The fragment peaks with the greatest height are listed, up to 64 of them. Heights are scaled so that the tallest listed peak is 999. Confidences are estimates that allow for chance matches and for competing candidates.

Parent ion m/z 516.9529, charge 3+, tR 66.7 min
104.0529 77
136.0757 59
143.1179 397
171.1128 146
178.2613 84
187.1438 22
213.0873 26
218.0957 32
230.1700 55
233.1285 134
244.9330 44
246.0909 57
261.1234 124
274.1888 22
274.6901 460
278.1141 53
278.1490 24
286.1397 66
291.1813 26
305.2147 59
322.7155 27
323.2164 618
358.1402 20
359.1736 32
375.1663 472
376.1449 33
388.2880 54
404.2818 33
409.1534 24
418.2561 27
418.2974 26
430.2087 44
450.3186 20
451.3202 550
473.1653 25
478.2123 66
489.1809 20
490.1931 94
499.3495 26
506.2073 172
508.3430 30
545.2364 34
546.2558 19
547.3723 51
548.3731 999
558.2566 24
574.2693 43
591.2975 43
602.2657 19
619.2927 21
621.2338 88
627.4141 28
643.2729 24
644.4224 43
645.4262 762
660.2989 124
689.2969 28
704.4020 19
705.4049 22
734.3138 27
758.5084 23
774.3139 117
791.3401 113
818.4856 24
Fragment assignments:
451.3202 y1 +K[TMTpro]
548.3731 y2 +P
274.6901 y2^2+
645.4262 y3 +P
323.2164 y3^2+
758.5084 y4 +L
171.1128 b2 +GL
286.1397 b3 +D
546.2558 b5 +PY
660.2989 b6 +N
791.3401 b7 +M
627.4141 y3-H2O
643.2729 b6-NH3
774.3139 b7-NH3
143.1179 a2
213.0873 int. DP
218.0957 int. NM-CO
233.1285 int. PY-CO
246.0909 int. NM
261.1234 int. PY
278.1141 int. YN
359.1736 int. NML
375.1663 int. PYN
409.1534 int. YNM
490.1931 int. DPYN
506.2073 int. PYNM
619.2927 int. PYNML
104.0529 immonium M
136.0757 immonium Y
305.2147 intact tag
Leading candidate: GLDPYNMLPPK[TMTpro], very high
Calculated mass: 1547.8342 Da | Mass error: +1.7 ppm | Bond coverage: 8 of 10 | Observed mass: 1547.837 Da | Residues the ladder does not order: G1-L2, P4-Y5

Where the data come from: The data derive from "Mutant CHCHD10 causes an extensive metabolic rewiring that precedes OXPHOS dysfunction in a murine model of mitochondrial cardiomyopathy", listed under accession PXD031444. The sample comes from Mus musculus. The sample: material: heart. Enzymatic digestion was performed using trypsin. Instrument: Orbitrap Fusion Lumos, HCD.